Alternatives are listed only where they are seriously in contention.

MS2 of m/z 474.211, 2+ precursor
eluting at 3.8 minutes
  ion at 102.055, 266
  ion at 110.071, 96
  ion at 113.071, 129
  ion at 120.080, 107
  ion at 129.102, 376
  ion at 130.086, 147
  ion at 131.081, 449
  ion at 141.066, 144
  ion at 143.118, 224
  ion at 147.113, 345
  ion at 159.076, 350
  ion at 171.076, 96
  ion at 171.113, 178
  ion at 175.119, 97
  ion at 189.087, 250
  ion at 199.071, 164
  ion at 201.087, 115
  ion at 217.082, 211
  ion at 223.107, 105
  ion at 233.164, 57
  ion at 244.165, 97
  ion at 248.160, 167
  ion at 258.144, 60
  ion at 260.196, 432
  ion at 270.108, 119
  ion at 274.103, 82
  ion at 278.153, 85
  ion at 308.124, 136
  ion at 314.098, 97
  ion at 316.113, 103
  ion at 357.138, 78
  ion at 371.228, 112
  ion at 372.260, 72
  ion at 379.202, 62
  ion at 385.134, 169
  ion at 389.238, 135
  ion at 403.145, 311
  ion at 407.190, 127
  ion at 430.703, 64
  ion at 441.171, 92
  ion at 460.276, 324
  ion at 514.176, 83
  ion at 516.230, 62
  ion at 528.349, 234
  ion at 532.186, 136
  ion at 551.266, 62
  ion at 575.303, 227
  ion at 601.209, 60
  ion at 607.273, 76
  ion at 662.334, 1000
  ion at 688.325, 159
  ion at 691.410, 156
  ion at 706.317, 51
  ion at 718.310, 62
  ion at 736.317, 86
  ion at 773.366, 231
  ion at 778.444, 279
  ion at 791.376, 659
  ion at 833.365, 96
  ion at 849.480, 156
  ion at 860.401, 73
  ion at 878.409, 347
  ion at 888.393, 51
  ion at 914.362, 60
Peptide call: NPEAEEMK
Probability correct: 0.90
Modifications: none
Cleavages seen: 6 of 7
Interpreted peaks:
m/z 147.113: y1 +K
m/z 278.153: y2 +M
m/z 407.190: y3 +E
m/z 607.273: y5 +AE
m/z 736.317: y6 +E
m/z 833.365: y7 +P
m/z 129.102: y1-H2O
m/z 130.086: y1-NH3
m/z 718.310: y6-H2O
m/z 102.055: immonium E

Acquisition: The proteins underwent trypsin digestion. Source instrument: Orbitrap Fusion Lumos.